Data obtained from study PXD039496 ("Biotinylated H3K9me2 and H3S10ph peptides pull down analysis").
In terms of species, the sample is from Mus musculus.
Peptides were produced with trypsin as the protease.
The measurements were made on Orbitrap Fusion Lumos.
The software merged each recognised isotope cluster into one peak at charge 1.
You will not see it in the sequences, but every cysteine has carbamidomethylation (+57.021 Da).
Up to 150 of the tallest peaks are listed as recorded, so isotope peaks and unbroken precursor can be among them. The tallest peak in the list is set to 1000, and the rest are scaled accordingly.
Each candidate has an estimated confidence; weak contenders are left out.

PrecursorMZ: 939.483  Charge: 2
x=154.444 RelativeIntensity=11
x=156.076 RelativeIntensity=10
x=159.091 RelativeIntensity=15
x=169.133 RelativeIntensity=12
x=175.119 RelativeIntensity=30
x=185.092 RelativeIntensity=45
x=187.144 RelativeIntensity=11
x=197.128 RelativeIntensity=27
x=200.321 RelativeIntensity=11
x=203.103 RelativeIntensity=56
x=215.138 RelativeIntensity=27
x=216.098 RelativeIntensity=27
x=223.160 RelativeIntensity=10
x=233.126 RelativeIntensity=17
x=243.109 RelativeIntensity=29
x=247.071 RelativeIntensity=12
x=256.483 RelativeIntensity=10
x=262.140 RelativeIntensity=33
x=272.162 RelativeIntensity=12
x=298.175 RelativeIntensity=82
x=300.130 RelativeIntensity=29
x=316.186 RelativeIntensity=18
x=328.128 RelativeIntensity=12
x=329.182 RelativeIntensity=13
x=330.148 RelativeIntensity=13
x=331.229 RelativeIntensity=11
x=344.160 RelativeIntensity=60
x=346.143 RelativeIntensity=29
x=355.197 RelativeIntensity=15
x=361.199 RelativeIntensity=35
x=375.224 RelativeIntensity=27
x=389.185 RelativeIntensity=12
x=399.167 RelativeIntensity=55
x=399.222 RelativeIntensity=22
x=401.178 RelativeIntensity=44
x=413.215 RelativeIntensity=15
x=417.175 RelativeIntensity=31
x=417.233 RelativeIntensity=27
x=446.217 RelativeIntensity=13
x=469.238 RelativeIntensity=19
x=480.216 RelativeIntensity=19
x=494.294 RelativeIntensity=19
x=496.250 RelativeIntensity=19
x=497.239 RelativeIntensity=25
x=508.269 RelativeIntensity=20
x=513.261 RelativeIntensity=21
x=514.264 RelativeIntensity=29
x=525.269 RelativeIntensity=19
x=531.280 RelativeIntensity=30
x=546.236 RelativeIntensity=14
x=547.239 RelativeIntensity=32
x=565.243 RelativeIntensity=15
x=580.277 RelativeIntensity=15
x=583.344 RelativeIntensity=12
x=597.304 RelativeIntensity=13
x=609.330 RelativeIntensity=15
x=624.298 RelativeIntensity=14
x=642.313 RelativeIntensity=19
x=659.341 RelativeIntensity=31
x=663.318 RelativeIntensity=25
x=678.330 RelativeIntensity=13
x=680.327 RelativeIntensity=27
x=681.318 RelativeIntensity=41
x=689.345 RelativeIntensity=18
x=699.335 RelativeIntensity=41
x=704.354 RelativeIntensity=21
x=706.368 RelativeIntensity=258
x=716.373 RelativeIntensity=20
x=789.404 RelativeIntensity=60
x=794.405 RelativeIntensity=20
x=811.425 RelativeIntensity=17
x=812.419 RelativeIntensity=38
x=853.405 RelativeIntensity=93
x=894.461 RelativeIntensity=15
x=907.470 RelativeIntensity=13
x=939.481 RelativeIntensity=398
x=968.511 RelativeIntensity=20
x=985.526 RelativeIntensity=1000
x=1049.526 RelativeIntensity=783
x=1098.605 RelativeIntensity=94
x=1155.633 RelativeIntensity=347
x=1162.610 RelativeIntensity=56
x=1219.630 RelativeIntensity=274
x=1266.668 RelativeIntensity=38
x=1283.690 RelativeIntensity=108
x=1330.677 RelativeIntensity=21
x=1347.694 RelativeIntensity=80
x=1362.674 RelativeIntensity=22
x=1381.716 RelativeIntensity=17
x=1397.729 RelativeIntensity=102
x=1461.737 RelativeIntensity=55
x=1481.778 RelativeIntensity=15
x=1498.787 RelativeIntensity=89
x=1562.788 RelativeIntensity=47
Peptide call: TTITNQGLPVM[Oxidation]PTFWR (very strong)
Chemical formula: C85H132N22O24S
Calculated monoisotopic mass: 1876.9506 Da
Explained intensity: 84%
Bond coverage: 12 of 15
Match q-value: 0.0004
Protein match: Myb-binding protein 1A (Mybbp1a, Q7TPV4)
Species: Mus musculus
Marked peaks: 159.091 (immonium W), 169.133 (int(PV-CO)), 175.119 (y1), 185.092 (b2-H2O), 187.144 (int(TI-CO)), 197.128 (int(PV)), 203.103 (b2), 215.138 (int(TI)), 216.098 (int(TN)), 243.109 (int(NQ)), 298.175 (b3-H2O), 300.130 (int(NQG)), 316.186 (b3), 329.182 (int(ITN)), 344.160 (int(TNQ)), 346.143 (int(M[Oxidation]PT)), 361.199 (y2), 399.222 (b4-H2O), 401.178 (int(TNQG)), 413.215 (int(NQGL)), 417.233 (b4), 508.269 (y3), 513.261 (b5-H2O), 525.269 (y8 2+), 531.280 (b5), 642.313 (b6-NH3), 659.341 (b6), 689.345 (y5-NH3), 699.335 (b7-NH3), 706.368 (y5), 789.404 (y6-CH4SO), 811.425 (b8-H2O), 812.419 (b8-NH3), 853.405 (y6), 939.481 (precursor 2+), 985.526 (y8-CH4SO), 1049.526 (y8), 1098.605 (y9-CH4SO), 1155.633 (y10-CH4SO), 1162.610 (y9), 1219.630 (y10), 1283.690 (y11-CH4SO), 1330.677 (y11-NH3), 1347.694 (y11), 1397.729 (y12-CH4SO), 1461.737 (y12), 1498.787 (y13-CH4SO), 1562.788 (y13)